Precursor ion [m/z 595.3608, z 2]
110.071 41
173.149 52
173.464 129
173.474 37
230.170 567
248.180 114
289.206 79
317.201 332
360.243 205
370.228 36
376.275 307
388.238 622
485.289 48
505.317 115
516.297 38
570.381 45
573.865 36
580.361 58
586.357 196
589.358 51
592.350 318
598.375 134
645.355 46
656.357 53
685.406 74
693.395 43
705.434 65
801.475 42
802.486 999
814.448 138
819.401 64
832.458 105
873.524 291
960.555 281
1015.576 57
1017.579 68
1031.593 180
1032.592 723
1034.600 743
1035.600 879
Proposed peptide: [TMT6plex]-SAPISEK[TMT6plex], 0.99
Modifications: a TMT 6/10/11-plex tag on the N-terminus and a TMT 6/10/11-plex tag on K7 | Calculated mass: 1188.7120 Da | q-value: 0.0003 | Source protein: Large ribosomal subunit protein mL50 (CTHT_0044990, G0S991)
Fragment assignments:
230.170 cleaved tag
289.206 a1
317.201 b1
360.243 a2
370.228 b2-H2O
376.275 y1
388.238 b2
485.289 b3
505.317 y2
570.381 a4
580.361 b4-H2O
586.357 precursor-H2O++
592.350 y3
598.375 b4
685.406 b5
705.434 y4
802.486 y5
814.448 b6
873.524 y6

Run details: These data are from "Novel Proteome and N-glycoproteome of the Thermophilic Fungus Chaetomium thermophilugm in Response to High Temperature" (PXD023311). The sample originates from Thermochaetoides thermophila. Sample details: strain: CGMCC 3.17990; material: mycelium; medium: CCM medium; time: 3 days growth; temperature: 30, 50 and 55 °C mixed in one TMT set; fraction: 17. The proteins had been digested by trypsin. Setup: Q Exactive Plus, HCD.